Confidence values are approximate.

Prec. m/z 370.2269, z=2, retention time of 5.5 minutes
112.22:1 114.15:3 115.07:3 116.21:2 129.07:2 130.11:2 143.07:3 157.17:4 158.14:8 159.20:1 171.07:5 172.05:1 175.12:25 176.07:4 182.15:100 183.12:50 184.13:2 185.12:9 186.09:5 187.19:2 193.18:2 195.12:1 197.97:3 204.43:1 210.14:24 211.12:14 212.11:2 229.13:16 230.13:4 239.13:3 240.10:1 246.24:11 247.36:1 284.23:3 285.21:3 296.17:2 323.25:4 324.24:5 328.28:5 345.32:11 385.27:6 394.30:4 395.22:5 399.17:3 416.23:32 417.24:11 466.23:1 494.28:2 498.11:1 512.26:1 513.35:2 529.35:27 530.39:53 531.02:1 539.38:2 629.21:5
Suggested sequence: [-17.0265]-QVIAVAR
Probability correct: 0.99
Mods: cyclisation to pyroglutamate on the N-terminus
Mass error: +0.6 ppm
Share of listed intensity explained: 36%
Bond coverage: 5 of 6
Neutral mass: 738.439 Da
Interpreted peaks: y1-H2O = 157.17 | y1-NH3 = 158.14 | y1 = 175.12 | b2-H2O = 193.18 | b2 = 211.12 | y2-NH3 = 229.13 | y2 = 246.24 | a3 = 296.17 | b3 = 324.24 | y3-NH3 = 328.28 | y3 = 345.32 | b4 = 395.22 | y4-NH3 = 399.17 | y4 = 416.23 | y4 isotope = 417.24 | y5 = 529.35

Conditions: Enzyme used for proteolysis: trypsin. MS used: Orbitrap Fusion Lumos. The fragment scans are low resolution (about ±0.5 m/z).